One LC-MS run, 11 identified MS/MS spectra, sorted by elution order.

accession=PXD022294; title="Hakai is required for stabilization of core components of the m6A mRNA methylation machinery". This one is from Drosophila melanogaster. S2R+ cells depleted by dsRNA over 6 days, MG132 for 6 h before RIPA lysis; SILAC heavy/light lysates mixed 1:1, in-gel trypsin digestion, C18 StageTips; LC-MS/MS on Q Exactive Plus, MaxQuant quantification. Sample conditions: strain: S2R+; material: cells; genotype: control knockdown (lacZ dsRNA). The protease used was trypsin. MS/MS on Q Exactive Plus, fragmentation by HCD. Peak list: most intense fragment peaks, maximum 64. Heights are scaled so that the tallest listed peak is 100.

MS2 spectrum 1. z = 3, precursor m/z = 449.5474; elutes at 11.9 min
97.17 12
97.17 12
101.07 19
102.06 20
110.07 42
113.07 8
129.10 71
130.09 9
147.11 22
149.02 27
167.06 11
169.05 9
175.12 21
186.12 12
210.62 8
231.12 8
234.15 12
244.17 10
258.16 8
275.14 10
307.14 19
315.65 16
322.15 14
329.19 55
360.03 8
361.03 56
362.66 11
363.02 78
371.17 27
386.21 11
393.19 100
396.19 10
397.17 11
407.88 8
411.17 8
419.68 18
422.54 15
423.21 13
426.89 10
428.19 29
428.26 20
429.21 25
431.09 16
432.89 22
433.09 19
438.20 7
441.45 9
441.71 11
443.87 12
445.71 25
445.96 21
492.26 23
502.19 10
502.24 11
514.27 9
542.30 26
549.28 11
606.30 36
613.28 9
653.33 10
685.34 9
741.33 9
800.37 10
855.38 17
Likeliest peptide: KHM(ox)EAQNVAM(ox)R
Estimated probability: 99%
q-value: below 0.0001 | Order not shown by the fragments: K1-A5
Labelled peaks:
- 393.19: y3
- 329.19: y3-CH4SO
- 110.07: imm H
- 606.30: y5
- 428.19: b7++
- 371.17: b6++
- 542.30: y5-CH4SO
- 492.26: y4
- 175.12: y1
- 102.06: imm E
- 428.26: y4-CH4SO
- 307.14: b5++
- 101.07: imm Q
- 419.68: b7-NH3++
- 855.38: b7
- 322.15: y2
- 443.87: parent-NH3+++
- 549.28: b5-CH4SO
- 362.66: b6-NH3++
- 613.28: b5
- 741.33: b6
- 258.16: y2-CH4SO

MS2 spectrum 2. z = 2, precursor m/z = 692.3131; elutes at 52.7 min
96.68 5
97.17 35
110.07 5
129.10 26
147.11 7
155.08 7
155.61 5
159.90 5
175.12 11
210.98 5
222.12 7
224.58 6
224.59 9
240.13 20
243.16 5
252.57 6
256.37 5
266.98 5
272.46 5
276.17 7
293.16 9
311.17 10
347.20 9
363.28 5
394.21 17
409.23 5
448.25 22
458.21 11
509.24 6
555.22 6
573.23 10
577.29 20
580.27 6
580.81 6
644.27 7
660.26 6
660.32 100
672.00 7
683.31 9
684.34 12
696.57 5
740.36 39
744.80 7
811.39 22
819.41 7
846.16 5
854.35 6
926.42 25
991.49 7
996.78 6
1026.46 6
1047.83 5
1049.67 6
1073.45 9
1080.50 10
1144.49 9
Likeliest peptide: (pyro)-QKAM(ox)DAYETATR
Estimated probability: 99%
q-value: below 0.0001 | Order not shown by the fragments: Q1-K2
Labelled peaks:
- 660.32: parent-CH4SO++
- 740.36: y6
- 926.42: y8
- 811.39: y7
- 448.25: y4
- 240.13: b2
- 577.29: y5
- 394.21: b4-CH4SO
- 175.12: y1
- 458.21: b4
- 1080.50: y10-CH4SO
- 311.17: b3
- 573.23: b5
- 1073.45: y9
- 293.16: b3-H2O
- 1144.49: y10
- 347.20: y3
- 683.31: parent-H2O++
- 222.12: b2-H2O
- 644.27: b6
- 276.17: y2
- 555.22: b5-H2O
- 509.24: b5-CH4SO
- 580.27: b6-CH4SO

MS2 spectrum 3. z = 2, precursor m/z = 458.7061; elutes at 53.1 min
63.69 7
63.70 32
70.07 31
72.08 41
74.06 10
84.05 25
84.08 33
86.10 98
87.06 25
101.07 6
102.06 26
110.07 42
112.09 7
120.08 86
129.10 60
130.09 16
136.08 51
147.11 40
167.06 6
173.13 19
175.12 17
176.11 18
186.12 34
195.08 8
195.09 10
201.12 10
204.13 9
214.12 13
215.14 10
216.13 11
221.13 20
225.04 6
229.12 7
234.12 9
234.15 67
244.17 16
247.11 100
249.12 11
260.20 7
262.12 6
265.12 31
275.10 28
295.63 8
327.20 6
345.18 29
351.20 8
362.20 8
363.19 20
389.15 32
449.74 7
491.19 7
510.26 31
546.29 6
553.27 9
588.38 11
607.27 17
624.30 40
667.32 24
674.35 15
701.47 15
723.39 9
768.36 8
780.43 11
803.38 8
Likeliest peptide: EYNFESK
Estimated probability: 99%
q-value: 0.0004 | Order not shown by the fragments: E1-Y2
Labelled peaks:
- 120.08: imm F
- 234.15: y2
- 129.10: y1-H2O
- 136.08: imm Y
- 147.11: y1
- 624.30: y5
- 84.08: imm K-NH3
- 389.15: b3-H2O
- 265.12: a2
- 510.26: y4
- 345.18: y3-H2O
- 275.10: b2-H2O
- 102.06: a1
- 84.05: imm E-H2O
- 87.06: imm N
- 363.19: y3
- 607.27: y5-NH3
- 130.09: y1-NH3
- 216.13: y2-H2O

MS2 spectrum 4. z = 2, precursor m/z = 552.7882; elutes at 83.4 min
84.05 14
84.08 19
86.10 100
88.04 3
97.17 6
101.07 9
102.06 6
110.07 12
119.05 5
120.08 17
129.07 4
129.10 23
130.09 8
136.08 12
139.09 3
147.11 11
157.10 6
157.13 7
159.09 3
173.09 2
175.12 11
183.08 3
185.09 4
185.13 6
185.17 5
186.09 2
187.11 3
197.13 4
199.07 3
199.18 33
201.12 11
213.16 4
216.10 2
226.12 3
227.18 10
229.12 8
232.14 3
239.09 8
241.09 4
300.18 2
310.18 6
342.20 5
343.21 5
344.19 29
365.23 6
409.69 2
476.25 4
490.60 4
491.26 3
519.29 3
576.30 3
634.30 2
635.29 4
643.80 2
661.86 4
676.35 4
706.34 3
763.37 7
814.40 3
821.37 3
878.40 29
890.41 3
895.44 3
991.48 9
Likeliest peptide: ILDSWQQSK
Estimated probability: 99%
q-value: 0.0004 | Order not shown by the fragments: W5-S8
Labelled peaks:
- 86.10: imm L/I
- 199.18: a2
- 344.19: y3-H2O
- 878.40: y7
- 129.10: y1-H2O
- 84.08: imm K-NH3
- 84.05: imm Q-NH3
- 147.11: y1
- 201.12: int(LD-CO)
- 227.18: b2
- 991.48: y8
- 101.07: imm Q
- 130.09: y1-NH3
- 229.12: int(LD)
- 763.37: y6
- 342.20: b3
- 676.35: y5
- 88.04: imm D
- 159.09: imm W
- 216.10: int(QS)

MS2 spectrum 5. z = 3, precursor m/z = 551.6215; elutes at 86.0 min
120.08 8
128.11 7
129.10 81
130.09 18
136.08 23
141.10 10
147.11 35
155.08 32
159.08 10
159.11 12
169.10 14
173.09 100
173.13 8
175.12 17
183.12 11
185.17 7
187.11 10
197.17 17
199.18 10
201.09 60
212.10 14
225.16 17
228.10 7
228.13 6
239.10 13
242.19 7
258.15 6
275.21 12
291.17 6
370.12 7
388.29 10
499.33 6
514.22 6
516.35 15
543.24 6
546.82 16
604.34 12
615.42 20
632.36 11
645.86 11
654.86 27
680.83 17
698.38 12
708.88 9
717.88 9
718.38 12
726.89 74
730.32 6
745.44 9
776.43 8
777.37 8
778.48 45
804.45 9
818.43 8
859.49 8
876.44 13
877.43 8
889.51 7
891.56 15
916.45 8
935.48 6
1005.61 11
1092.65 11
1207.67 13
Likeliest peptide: AEGSTDSNIYVQLKK
Estimated probability: 99%
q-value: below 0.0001 | Order not shown by the fragments: A1-E2
Labelled peaks:
- 173.09: a2
- 129.10: y1-H2O
- 726.89: y13++
- 201.09: b2
- 778.48: y6
- 147.11: y1
- 654.86: y11++
- 136.08: imm Y
- 615.42: y5
- 130.09: y1-NH3
- 546.82: y9++
- 516.35: y4
- 891.56: y7
- 1207.67: y10
- 604.34: y10++
- 698.38: y12++
- 275.21: y2
- 718.38: y13-NH3++
- 1005.61: y8
- 1092.65: y9
- 645.86: y11-H2O++
- 388.29: y3
- 717.88: y13-H2O++
- 242.19: int(LK)
- 499.33: y4-NH3
- 228.13: int(NI)

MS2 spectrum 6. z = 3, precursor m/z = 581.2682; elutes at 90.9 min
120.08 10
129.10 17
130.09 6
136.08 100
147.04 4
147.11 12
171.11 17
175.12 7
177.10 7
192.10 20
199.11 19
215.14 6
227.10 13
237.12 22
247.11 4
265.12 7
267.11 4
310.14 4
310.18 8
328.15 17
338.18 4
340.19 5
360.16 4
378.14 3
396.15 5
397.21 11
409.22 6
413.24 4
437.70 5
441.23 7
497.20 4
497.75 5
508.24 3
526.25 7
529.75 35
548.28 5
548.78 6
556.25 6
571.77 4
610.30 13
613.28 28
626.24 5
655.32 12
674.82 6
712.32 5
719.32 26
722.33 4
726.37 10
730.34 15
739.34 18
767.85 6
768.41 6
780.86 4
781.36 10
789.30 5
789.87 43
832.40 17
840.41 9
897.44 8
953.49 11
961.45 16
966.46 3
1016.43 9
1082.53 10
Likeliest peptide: YTEEHELNISESYK
Estimated probability: 99%
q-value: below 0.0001 | Order not shown by the fragments: none
Labelled peaks:
- 136.08: imm Y
- 789.87: y13++
- 613.28: y5
- 237.12: a2
- 199.11: y3++
- 739.34: y12++
- 129.10: y1-H2O
- 730.34: y12-H2O++
- 610.30: y10++
- 147.11: y1
- 953.49: y8
- 397.21: y3
- 781.36: y13-NH3++
- 726.37: y6
- 1082.53: y9
- 840.41: y7
- 1016.43: b8
- 310.18: y2
- 265.12: b2
- 526.25: y4
- 130.09: y1-NH3
- 556.25: b9-H2O++
- 674.82: y11++
- 396.15: int(EEH)
- 789.30: b6
- 780.86: y13-H2O++
- 267.11: int(EH)
- 497.20: int(TEEH)
- 247.11: b2-H2O
- 378.14: int(EEH-H2O)
- 508.24: y4-H2O
Looks chimeric with: TPEIYM(ox)AYR/2 at m/z 580.28, with y1 175.12, b3 328.15, y2 338.18, y3 409.22, b4 441.23, y5 719.32, y6 832.40, y7 961.45

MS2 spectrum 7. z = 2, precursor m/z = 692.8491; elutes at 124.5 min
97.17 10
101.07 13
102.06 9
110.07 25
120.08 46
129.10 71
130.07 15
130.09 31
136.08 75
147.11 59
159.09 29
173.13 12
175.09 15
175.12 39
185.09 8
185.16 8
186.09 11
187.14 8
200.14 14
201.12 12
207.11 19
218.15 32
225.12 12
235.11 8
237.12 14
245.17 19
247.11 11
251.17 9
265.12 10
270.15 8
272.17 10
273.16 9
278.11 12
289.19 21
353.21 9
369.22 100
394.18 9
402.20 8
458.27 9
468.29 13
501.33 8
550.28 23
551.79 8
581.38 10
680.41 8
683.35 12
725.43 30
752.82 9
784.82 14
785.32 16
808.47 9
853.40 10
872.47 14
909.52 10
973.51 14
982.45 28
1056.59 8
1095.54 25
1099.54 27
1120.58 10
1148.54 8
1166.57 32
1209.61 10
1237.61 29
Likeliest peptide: YTFTM(ox)GSIVPPR
Estimated probability: 99%
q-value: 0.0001 | Order not shown by the fragments: Y1-T2, G6-S7
Labelled peaks:
- 369.22: y3
- 136.08: imm Y
- 120.08: imm F
- 175.12: y1
- 725.43: y7
- 237.12: a2
- 872.47: y8
- 973.51: y9
- 468.29: y4
- 247.11: b2-H2O
- 1120.58: y10
- 581.38: y5
- 909.52: y9-CH4SO
- 272.17: y2
- 265.12: b2
- 808.47: y8-CH4SO
- 394.18: b3-H2O
- 551.79: y10-H2O++
- 1056.59: y10-CH4SO

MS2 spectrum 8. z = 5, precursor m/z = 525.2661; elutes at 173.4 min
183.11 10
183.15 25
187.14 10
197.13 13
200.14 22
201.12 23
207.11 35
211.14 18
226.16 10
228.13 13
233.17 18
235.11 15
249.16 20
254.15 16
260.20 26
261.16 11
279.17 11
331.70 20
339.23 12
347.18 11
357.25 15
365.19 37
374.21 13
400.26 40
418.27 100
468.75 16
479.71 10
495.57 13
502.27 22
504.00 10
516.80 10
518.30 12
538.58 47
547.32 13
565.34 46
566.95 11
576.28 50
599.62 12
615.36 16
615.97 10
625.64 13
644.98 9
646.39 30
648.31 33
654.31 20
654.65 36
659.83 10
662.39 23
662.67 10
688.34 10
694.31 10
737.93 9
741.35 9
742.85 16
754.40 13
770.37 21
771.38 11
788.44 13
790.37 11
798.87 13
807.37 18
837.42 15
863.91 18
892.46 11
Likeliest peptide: NLHPAC(nem)SKEELHELFSPFGTIK
Estimated probability: 90%
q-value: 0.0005 | Order not shown by the fragments: N1-L2, P4-H12, F15-S16, G19-T20, I21-K22
Labelled peaks:
- 418.27: y4
- 576.28: b14+++
- 538.58: b13+++
- 565.34: y5
- 400.26: y4-H2O
- 365.19: b3
- 654.65: b16+++ M+1
- 207.11: int(FS-CO)
- 260.20: y2
- 201.12: y4-NH3++
- 662.39: y6
- 200.14: a2
- 654.31: b16+++
- 331.70: y6++
- 863.91: b14++
- 807.37: b13++
- 233.17: int(LF-CO)
- 742.85: b12++
- 235.11: int(FS)
- 495.57: b12+++
- 547.32: y5-H2O
- 228.13: b2
- 347.18: b3-H2O
- 261.16: int(LF)

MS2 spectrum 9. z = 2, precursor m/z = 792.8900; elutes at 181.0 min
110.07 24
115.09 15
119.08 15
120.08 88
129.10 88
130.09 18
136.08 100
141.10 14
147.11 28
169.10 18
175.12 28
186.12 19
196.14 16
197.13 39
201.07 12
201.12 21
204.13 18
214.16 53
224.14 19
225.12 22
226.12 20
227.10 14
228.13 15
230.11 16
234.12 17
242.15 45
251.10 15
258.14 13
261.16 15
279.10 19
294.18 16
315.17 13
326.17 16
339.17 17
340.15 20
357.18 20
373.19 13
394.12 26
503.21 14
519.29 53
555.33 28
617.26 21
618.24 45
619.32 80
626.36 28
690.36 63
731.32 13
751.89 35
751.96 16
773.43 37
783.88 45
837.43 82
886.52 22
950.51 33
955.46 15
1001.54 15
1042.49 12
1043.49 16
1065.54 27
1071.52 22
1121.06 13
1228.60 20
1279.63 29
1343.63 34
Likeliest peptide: QLDYDLFAPM(ox)LSR
Estimated probability: 99%
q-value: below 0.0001 | Order not shown by the fragments: Q1-L2, P9-S12
Labelled peaks:
- 136.08: imm Y
- 120.08: imm F
- 837.43: y7
- 619.32: y5
- 690.36: y6
- 214.16: a2
- 242.15: b2
- 618.24: b5-NH3
- 783.88: parent-H2O++
- 773.43: y7-CH4SO
- 1343.63: y11
- 950.51: y8
- 1279.63: y11-CH4SO
- 555.33: y5-CH4SO
- 626.36: y6-CH4SO
- 175.12: y1
- 1065.54: y9
- 394.12: int(DYD)
- 225.12: b2-NH3
- 201.12: int(LS)
- 617.26: b5-H2O
- 340.15: b3-NH3
- 357.18: b3
- 1228.60: y10
- 224.14: b2-H2O
- 279.10: int(DY)
- 169.10: int(AP)
- 339.17: b3-H2O
- 251.10: int(DY-CO)
- 261.16: int(LF)
- 1001.54: y9-CH4SO
- 141.10: int(AP-CO)
- 503.21: b4-NH3
- 731.32: b6-NH3

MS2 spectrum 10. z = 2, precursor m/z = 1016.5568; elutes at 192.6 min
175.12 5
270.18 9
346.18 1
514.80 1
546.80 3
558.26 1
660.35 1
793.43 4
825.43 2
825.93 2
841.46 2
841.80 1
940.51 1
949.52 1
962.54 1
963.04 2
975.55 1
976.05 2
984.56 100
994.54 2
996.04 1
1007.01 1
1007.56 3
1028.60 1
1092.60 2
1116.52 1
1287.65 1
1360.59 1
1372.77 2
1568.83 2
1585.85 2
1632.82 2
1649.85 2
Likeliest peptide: GVLLPFTPDIYRPM(ox)LQR
Estimated probability: 90%
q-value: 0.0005 | Order not shown by the fragments: G1-L3, P5-D9, I10-R12, P13-Q16
Labelled peaks:
- 984.56: parent-CH4SO++
- 270.18: b3
- 175.12: y1
- 793.43: y13-CH4SO++
- 546.80: y8++
- 1007.56: parent-H2O++
- 825.93: y13++ M+1
- 1632.82: y13-NH3
- 1092.60: y8
- 1585.85: y13-CH4SO
- 825.43: y13++
- 1649.85: y13
- 1372.77: b12
- 1287.65: y10-NH3
- 514.80: y8-CH4SO++
- 660.35: y5
- 940.51: b9
- 1028.60: y8-CH4SO

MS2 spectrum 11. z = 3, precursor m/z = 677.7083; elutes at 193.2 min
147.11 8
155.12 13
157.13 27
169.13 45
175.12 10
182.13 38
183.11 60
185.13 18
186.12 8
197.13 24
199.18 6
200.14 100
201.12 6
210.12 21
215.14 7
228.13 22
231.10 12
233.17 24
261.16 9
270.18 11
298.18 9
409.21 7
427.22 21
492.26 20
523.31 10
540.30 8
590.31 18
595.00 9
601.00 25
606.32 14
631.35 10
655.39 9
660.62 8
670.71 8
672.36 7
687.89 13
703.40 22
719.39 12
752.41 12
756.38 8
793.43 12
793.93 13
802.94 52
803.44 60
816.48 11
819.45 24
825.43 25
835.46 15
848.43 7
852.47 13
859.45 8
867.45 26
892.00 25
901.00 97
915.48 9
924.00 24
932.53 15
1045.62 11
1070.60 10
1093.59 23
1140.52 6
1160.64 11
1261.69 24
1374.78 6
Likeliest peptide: ALLNIRPYELENLGM(ox)LR
Estimated probability: 90%
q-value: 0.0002 | Order not shown by the fragments: A1-L2, N4-E9, N12-L13, G14-L16
Labelled peaks:
- 157.13: a2
- 867.45: y14++
- 892.00: y15-CH4SO++
- 924.00: y15++
- 492.26: y4
- 185.13: b2
- 835.46: y14-CH4SO++
- 719.39: y6
- 1070.60: b9
- 175.12: y1
- 655.39: y6-CH4SO
- 915.48: y15-NH3++
- 848.43: y7